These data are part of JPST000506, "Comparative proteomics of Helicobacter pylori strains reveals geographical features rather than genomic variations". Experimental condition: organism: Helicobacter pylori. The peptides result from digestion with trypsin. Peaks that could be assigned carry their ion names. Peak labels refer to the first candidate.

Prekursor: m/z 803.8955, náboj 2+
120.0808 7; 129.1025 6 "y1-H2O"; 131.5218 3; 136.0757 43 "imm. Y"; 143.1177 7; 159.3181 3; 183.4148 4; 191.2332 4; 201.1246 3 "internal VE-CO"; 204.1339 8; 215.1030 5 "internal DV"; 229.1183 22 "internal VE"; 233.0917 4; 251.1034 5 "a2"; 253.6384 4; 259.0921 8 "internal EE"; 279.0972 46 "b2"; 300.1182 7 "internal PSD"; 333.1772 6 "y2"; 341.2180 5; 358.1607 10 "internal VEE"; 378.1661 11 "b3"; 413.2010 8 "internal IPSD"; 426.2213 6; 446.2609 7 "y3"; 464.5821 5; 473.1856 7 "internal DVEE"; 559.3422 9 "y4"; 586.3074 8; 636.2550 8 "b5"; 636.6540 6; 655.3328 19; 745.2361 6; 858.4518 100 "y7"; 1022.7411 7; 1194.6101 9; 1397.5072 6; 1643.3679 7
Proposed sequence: YDVEEIPSDLLE[+57.0215]K
How sure: 50%
Lower-ranked matches: YDVEEIPSDLLEK[+57.0215] (prob. 20%); none of these (prob. 30%)
Neutral mass: 1605.776 Da